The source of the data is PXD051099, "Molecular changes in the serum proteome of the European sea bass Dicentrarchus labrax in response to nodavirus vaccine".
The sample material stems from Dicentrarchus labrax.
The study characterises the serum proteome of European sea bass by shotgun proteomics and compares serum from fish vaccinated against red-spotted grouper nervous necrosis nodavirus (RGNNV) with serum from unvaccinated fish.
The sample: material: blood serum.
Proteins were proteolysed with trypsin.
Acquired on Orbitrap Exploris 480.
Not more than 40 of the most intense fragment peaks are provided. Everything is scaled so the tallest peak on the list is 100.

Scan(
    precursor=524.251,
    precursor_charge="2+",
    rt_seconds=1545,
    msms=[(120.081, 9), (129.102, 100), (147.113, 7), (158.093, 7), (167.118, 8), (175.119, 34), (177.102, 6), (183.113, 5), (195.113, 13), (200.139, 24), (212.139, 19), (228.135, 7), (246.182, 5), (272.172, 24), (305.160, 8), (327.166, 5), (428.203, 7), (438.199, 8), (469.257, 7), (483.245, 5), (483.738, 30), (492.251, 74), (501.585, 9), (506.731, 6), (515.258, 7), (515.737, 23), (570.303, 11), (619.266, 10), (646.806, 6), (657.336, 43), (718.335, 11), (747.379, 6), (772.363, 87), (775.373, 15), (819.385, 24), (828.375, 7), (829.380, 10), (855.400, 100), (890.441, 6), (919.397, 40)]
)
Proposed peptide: KM[Oxidation]DSTFFR
How sure: 0.99
Close rivals: none found
Modified residues: oxidation on M2 | Molecular formula: C46H70N12O14S | Intensity explained: 56% | Bond coverage: 6 of 7 | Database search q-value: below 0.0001
Assignments:
120.081 → imm(F)
158.093 → y1-NH3
175.119 → y1
212.139 → b2-CH4SO
305.160 → y2-NH3
327.166 → b3-CH4SO
469.257 → y3
492.251 → parent-CH4SO++
515.737 → parent-NH3++
570.303 → y4
657.336 → y5
772.363 → y6
855.400 → y7-CH4SO
919.397 → y7